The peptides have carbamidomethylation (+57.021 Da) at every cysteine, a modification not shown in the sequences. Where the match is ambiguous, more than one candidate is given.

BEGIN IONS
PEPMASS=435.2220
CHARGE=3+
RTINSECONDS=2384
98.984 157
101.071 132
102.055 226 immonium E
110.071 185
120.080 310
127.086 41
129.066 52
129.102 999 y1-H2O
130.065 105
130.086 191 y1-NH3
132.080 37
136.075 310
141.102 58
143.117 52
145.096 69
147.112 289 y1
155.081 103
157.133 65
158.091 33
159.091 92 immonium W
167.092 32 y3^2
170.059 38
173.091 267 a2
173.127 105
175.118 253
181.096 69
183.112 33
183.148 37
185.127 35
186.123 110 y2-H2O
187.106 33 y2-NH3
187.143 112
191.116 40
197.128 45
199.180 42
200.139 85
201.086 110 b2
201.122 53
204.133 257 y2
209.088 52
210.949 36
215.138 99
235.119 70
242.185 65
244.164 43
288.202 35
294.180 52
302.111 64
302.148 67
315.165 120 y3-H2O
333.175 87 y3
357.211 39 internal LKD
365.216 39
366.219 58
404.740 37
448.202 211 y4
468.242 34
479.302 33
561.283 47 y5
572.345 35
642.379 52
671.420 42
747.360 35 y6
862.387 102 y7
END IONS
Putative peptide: AELKDWIDEGK
Match probability: 0.99
Modifications: none | Elemental formula: C58H90N14O20 | Calculated monoisotopic mass: 1302.6456 Da | Precursor error: -1.1 ppm | Share of listed intensity explained: 48% | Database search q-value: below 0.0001 | Protein match: EF-hand domain-containing protein (PHATRDRAFT_55097, B7GBS5) | Species: Phaeodactylum tricornutum | Precursor neutral mass: 1302.644 Da

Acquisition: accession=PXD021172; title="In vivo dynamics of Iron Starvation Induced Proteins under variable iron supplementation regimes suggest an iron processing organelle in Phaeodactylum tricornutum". The sample under study is from Phaeodactylum tricornutum. Recorded for this sample: material: cells. Enzyme used for proteolysis: trypsin. Instrument = Q Exactive Plus.